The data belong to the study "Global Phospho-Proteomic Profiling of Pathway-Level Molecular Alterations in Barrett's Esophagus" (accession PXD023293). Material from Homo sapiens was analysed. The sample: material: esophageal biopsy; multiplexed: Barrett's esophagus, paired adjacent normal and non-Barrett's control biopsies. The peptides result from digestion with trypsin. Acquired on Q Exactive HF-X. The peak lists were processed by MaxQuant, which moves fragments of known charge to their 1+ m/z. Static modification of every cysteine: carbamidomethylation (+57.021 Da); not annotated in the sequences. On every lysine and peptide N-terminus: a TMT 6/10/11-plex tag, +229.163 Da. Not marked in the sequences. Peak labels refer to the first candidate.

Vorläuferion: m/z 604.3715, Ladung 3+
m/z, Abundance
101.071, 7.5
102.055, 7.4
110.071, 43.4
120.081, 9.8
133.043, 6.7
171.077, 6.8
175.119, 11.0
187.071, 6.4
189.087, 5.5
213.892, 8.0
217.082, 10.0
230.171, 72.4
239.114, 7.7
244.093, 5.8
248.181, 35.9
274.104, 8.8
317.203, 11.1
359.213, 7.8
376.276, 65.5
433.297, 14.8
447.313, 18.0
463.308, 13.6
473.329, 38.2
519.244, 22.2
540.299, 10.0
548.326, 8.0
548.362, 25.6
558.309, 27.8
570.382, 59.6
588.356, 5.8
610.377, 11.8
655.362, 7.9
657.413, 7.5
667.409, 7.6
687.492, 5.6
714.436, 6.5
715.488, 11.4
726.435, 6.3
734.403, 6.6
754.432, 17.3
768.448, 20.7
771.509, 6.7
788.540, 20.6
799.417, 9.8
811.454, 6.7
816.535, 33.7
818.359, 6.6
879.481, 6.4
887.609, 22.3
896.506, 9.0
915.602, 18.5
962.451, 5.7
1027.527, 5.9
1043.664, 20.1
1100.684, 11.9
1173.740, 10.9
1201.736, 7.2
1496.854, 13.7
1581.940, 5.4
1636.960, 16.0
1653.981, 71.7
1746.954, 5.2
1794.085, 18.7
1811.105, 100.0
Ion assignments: y1 at 376.276; y2 at 463.308; y3 at 610.377; y5 at 768.448; y6 at 896.506; b2 at 715.488; b3 at 816.535; b4 at 915.602; b5 at 1043.664; b6 at 1100.684; b7 at 1201.736; y6-NH3 at 879.481; y8-NH3(2+) at 540.299; a2 at 687.492; a3 at 788.540; a4 at 887.609; a7 at 1173.740; prec at 1811.105; immonium Q at 101.071; immonium F at 120.081; cleaved tag at 230.171
Likeliest peptide: KQTVQGTFSK - 0.99
Formula: C73[13C]12H142N17[15N]3O22
Matched intensity: 44%
Bonds covered: 8 of 9
Precursor neutral mass: 1810.093 Da
Order taken from the database: K1-Q2